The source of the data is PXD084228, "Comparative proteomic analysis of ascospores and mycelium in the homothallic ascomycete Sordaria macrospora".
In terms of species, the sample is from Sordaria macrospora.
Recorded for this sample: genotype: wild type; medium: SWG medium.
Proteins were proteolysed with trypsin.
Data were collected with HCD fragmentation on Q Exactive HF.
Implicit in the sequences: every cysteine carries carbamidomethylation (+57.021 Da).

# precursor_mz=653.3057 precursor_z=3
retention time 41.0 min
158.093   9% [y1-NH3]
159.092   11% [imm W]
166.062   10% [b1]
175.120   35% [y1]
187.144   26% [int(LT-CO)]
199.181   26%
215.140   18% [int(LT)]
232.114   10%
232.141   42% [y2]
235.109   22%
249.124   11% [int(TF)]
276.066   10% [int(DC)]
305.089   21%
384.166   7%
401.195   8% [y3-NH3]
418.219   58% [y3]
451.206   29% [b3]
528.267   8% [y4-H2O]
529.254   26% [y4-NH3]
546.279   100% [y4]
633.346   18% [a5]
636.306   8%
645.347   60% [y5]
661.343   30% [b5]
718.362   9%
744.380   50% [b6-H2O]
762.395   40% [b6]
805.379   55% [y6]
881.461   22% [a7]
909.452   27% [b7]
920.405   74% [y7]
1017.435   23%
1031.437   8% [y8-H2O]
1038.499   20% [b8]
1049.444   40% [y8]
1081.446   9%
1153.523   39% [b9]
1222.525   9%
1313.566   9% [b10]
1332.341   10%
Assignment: [+27.9949]-HERPLTFEDCVQWGR (probable)
Elemental formula: C85H124N26O26S; Precursor error: +2.6 ppm; Matched intensity: 85%; Bonds covered: 12 of 14; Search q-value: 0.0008; Measured neutral mass: 1956.895 Da